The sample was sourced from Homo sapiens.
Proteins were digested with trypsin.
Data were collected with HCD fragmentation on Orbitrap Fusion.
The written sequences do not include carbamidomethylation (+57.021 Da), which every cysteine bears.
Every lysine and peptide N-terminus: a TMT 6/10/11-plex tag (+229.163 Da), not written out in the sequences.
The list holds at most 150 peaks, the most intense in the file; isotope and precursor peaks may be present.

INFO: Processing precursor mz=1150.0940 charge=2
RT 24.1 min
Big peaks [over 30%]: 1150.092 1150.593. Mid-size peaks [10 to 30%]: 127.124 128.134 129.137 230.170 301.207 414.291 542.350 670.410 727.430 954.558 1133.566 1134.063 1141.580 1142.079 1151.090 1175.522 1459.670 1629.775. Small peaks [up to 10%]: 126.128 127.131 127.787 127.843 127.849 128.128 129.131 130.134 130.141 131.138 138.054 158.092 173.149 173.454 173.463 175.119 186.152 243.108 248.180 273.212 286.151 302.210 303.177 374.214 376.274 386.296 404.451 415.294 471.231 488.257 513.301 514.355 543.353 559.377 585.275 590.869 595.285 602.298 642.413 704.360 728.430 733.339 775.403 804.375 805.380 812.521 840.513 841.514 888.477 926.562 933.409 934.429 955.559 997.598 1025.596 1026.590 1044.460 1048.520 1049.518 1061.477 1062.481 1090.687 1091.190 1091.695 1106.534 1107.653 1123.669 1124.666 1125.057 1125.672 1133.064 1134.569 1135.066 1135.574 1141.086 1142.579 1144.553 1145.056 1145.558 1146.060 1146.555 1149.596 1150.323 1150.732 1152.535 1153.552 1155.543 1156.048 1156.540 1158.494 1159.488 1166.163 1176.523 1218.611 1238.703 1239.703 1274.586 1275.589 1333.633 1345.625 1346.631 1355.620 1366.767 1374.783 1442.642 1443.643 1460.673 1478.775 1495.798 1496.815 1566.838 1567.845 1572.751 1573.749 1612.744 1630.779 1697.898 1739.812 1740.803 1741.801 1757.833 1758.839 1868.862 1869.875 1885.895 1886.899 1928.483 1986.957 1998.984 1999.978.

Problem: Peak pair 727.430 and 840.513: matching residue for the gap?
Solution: Observed 113.083, residue mass 113.084, matched to leucine or isoleucine (L/I).

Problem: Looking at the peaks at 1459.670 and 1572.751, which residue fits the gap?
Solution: Difference 113.081, in line with leucine or isoleucine (L/I) (residue mass 113.084).

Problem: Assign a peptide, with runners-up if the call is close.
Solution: AIQQGINAVNQEAMNNAQR [very strong, 99%]

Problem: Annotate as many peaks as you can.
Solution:
| m/z | ion |
|---|---|
| 126.128 | tag reporter |
| 127.124 | tag reporter |
| 127.131 | tag reporter |
| 128.128 | tag reporter |
| 128.134 | tag reporter |
| 129.131 | tag reporter |
| 129.137 | tag reporter |
| 130.134 | tag reporter |
| 130.141 | tag reporter |
| 131.138 | tag reporter |
| 158.092 | y1-17 |
| 175.119 | y1 |
| 230.170 | whole tag |
| 243.108 | int. NQ |
| 273.212 | a1 |
| 286.151 | y2-17 |
| 301.207 | b1 |
| 302.210 | b1 13C |
| 303.177 | y2 |
| 374.214 | y3 |
| 386.296 | a2 |
| 414.291 | b2 |
| 415.294 | b2 13C |
| 471.231 | y4-17 |
| 488.257 | y4 |
| 514.355 | a3 |
| 542.350 | b3 |
| 543.353 | b3 13C |
| 585.275 | y5-17 |
| 602.298 | y5 |
| 642.413 | a4 |
| 670.410 | b4 |
| 727.430 | b5 |
| 728.430 | b5 13C |
| 733.339 | y6 |
| 804.375 | y7 |
| 805.380 | y7 13C |
| 812.521 | a6 |
| 840.513 | b6 |
| 841.514 | b6 13C |
| 926.562 | a7 |
| 954.558 | b7 |
| 955.559 | b7 13C |
| 997.598 | a8 |
| 1025.596 | b8 |
| 1044.460 | y9-17 |
| 1061.477 | y9 |
| 1062.481 | y9 13C |
| 1124.666 | b9 |
| 1125.672 | b9 13C |
| 1141.086 | precursor-18(2+) |
| 1141.580 | precursor-17(2+) |
| 1142.079 | precursor-17(2+) 13C |
| 1142.579 | precursor-17(2+) 13C2 |
| 1150.092 | precursor(2+) |
| 1150.593 | precursor(2+) 13C |
| 1151.090 | precursor(2+) 13C2 |
| 1158.494 | y10-17 |
| 1159.488 | y10-17 13C |
| 1175.522 | y10 |
| 1176.523 | y10 13C |
| 1238.703 | b10 |
| 1239.703 | b10 13C |
| 1274.586 | y11 |
| 1275.589 | y11 13C |
| 1345.625 | y12 |
| 1346.631 | y12 13C |
| 1366.767 | b11 |
| 1442.642 | y13-17 |
| 1443.643 | y13-17 13C |
| 1459.670 | y13 |
| 1460.673 | y13 13C |
| 1478.775 | b12-17 |
| 1495.798 | b12 |
| 1566.838 | b13 |
| 1567.845 | b13 13C |
| 1572.751 | y14 |
| 1573.749 | y14 13C |
| 1612.744 | y15-17 |
| 1629.775 | y15 |
| 1630.779 | y15 13C |
| 1739.812 | y16-18 |
| 1740.803 | y16-17 |
| 1741.801 | y16-17 13C |
| 1757.833 | y16 |
| 1758.839 | y16 13C |
| 1868.862 | y17-17 |
| 1869.875 | y17-17 13C |
| 1885.895 | y17 |
| 1886.899 | y17 13C |
| 1998.984 | y18 |
| 1999.978 | y18 13C |

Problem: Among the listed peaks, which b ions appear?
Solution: b1, b2, b3, b4, b5, b6, b7, b8, b9, b10, b11, b12 and b13.

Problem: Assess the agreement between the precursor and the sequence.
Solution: The calculated value is m/z 1150.0924, and the resulting error is +1.4 ppm.

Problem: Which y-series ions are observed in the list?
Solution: y1, y2, y3, y4, y5, y6, y7, y9, y10, y11, y12, y13, y14, y15, y16, y17 and y18.